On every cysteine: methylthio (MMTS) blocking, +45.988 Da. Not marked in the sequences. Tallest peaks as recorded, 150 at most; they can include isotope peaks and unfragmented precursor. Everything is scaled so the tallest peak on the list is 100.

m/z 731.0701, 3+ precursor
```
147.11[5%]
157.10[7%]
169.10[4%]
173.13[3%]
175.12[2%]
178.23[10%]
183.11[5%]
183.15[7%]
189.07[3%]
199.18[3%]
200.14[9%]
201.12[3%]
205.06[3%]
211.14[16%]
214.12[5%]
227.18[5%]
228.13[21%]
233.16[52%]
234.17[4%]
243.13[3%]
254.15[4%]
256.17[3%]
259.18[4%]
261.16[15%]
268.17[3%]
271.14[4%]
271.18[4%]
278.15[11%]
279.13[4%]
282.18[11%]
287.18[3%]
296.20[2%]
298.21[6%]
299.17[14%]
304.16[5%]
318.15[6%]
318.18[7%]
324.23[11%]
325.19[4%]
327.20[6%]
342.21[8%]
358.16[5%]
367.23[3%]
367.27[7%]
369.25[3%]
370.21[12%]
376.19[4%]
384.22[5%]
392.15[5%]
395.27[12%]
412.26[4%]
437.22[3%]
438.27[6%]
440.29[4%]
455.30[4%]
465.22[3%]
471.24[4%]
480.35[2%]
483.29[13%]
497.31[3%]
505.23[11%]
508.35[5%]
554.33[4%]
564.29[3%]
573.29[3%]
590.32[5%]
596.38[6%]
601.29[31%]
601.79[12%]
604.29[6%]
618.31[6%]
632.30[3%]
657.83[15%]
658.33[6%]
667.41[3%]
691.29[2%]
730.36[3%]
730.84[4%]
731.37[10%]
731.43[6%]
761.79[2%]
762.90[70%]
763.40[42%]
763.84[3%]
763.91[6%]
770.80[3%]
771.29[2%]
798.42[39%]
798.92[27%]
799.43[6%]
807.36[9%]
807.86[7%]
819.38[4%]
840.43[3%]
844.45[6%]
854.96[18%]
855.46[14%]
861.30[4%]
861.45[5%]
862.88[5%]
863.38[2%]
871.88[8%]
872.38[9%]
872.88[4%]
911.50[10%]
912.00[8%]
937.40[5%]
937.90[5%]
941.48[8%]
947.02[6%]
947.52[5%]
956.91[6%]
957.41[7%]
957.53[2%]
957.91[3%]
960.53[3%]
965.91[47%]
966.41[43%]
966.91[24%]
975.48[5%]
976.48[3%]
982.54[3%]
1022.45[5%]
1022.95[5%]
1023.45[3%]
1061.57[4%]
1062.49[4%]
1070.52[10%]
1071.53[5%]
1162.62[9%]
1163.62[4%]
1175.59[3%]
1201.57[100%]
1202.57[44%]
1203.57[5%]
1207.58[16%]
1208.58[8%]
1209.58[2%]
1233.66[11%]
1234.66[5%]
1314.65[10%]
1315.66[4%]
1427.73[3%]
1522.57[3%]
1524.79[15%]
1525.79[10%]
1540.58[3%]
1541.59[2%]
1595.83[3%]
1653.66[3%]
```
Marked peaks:
- y1 +R, 175.12
- y2 +E, 304.16
- y5 +EEE, 691.29
- y6 +K, 819.38
- y8 +GV, 975.48
- y10 +PE, 1201.57
- y10++, 601.29
- y11 +L, 1314.65
- y11++, 657.83
- y12 +L, 1427.73
- y13 +P, 1524.79
- y13++, 762.90
- y14 +A, 1595.83
- y14++, 798.42
- y15++ +L, 854.96
- y16++ +L, 911.50
- y17++ +A, 947.02
- y18++ +A, 982.54
- b2 +GV, 157.10
- b3 +A, 228.13
- b4 +A, 299.17
- b5 +A, 370.21
- b6 +L, 483.29
- b7 +L, 596.38
- b8 +A, 667.41
- a3, 200.14
- a4, 271.18
- a5, 342.21
- a6, 455.30
- AP internal, 169.10
- PL-CO internal, 183.15
- LL-CO internal, 199.18
- PL internal, 211.14
- AAA internal, 214.12
- LL internal, 227.18
- AAL internal, 256.17
- LAP internal, 282.18
- ALL internal, 298.21
- PLL internal, 324.23
- AAAL internal, 327.20
- AALL internal, 369.25
- LLAP internal, 395.27
- y10++ isotope, 601.79
- y11++ isotope, 658.33
- y13++ isotope, 763.40
- y14++ isotope, 798.92
- y14++ 2nd isotope, 799.43
- y15++ isotope, 855.46
- y16++ isotope, 912.00
- y17++ isotope, 947.52
- y8 isotope, 976.48
- y10 isotope, 1202.57
- y10 2nd isotope, 1203.57
- y11 isotope, 1315.66
- y13 isotope, 1525.79
Likeliest peptide: GVAAALLAPLLPEGVKEEEER [0.99]
Formula: C97H163N25O32 | Calculated mass: 2190.1896 Da | Matched intensity: 54% | Cleavages seen: 15 of 20 | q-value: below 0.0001 | From protein: Formin-binding protein 4 (Fnbp4, Q6ZQ03) | Location: 324-344 | Organism: Mus musculus

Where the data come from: The sample derives from Mus musculus. Recorded for this sample: strain: TSGFP trophoblast stem cell line; material: trophoblast stem cells; genotype: Tbl1x-3xFlag overexpression; treatment: PD0325901; dose: 3 µM; extract: anti-FLAG co-immunoprecipitation of nuclear extract, on-bead digest; method: Orbitrap Fusion Lumos. Cleavage enzyme: trypsin. Ions fragmented via HCD.